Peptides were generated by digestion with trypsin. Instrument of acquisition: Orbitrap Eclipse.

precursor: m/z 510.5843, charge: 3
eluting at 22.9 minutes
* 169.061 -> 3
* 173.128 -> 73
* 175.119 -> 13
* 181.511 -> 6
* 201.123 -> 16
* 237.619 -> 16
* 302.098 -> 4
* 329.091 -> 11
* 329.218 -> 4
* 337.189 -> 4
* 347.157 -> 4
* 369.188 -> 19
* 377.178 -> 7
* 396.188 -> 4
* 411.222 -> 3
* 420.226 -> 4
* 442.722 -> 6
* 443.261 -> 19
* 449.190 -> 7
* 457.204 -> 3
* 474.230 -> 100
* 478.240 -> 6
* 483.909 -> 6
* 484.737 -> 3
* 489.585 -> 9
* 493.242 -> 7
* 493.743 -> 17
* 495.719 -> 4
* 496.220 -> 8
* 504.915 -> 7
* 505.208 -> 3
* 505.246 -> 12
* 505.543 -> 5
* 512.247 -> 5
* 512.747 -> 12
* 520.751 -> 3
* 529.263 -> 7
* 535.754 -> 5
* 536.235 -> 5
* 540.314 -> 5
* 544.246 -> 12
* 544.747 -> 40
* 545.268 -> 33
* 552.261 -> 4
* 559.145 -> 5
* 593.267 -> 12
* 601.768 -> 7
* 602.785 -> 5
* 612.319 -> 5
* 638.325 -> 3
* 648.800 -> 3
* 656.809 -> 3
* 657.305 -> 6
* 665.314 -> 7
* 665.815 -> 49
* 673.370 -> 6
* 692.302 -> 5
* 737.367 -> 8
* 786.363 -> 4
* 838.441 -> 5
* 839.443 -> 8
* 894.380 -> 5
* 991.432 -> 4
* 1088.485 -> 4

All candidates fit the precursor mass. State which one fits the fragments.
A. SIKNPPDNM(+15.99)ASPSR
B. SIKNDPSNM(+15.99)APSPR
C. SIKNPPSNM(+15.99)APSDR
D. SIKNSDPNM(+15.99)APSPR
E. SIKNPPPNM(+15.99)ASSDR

Option C: SIKNPPSNM(+15.99)APSDR.

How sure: high, 99%
What each peak is: y4 (474.230); a2 (173.128); y5 (545.268); b4 (443.261); y4++ (237.619); b2 (201.123); y1 (175.119); y10++ (544.246); y3 (377.178); y12++ (665.314); b9++ (493.242); b5 (540.314); y10-CH4SO++ (512.247); b8 (838.441); y6 (692.302); y9++ (495.719); b3 (329.218); internal NPPS (396.188); y4-NH3 (457.204)